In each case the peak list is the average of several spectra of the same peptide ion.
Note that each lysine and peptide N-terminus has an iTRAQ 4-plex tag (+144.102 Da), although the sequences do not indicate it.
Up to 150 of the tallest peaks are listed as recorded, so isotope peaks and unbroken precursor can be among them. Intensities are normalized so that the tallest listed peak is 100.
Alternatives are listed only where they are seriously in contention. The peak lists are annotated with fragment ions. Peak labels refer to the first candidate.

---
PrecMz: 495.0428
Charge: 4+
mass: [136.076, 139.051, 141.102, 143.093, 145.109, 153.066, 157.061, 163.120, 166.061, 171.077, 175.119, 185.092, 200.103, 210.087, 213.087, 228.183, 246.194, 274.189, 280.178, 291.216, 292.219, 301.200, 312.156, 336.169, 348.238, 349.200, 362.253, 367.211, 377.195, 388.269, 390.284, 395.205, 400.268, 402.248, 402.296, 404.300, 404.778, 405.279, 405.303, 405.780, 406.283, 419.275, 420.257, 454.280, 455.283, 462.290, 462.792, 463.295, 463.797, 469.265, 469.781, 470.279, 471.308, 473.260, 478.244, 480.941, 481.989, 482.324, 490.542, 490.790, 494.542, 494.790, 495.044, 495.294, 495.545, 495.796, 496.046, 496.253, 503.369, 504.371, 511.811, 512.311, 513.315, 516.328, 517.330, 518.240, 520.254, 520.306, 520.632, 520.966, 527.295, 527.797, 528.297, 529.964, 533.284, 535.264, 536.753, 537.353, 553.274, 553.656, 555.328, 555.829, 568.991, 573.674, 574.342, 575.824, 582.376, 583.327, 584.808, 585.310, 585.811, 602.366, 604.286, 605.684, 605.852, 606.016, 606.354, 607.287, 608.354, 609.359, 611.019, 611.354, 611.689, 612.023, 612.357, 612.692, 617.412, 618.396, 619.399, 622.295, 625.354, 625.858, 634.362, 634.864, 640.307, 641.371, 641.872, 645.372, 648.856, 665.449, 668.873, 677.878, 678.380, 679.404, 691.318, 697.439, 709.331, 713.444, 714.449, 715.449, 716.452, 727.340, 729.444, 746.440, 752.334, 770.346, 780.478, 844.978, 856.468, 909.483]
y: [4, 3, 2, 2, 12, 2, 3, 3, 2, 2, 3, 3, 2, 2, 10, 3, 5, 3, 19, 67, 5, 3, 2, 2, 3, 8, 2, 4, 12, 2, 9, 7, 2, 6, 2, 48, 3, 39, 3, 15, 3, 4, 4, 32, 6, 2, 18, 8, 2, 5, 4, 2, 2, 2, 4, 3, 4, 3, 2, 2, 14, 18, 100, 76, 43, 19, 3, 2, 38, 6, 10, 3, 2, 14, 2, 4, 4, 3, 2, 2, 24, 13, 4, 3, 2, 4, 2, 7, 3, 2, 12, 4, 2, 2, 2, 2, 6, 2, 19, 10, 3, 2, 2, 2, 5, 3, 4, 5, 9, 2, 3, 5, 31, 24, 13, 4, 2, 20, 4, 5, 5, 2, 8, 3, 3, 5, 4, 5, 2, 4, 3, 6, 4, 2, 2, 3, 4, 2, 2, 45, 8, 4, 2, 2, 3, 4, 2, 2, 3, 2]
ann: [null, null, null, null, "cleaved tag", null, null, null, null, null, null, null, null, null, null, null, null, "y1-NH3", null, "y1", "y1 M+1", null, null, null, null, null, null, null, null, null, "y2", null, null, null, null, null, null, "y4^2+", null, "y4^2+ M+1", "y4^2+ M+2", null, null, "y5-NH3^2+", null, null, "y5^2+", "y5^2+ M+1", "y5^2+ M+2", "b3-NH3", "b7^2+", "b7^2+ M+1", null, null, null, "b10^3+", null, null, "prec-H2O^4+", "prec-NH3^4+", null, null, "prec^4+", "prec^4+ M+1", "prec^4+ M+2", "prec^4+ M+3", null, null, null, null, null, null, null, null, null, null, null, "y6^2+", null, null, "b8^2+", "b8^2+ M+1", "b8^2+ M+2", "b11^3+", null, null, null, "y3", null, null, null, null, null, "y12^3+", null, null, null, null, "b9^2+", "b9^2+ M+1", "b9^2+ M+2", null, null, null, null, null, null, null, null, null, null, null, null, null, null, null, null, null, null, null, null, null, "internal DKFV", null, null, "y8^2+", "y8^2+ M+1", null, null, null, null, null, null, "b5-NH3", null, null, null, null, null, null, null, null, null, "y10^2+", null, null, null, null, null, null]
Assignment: NARPIIEDDKFVK
Confidence in the match: secure
Modifications: only the fixed ones
Molecular formula: C81[13C]9H149N22[15N]3O24
Theoretical neutral mass: 1976.1420 Da
Bond coverage: 9 of 12
Source protein: MATH and LRR domain-containing protein PFE0570w (PFE0570w, Q8I3Z1)
Stretches of unproven order: A2-R3, P4-I5, I6-E7

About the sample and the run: In terms of species, the sample is from Plasmodium falciparum. The fragmentation method was HCD.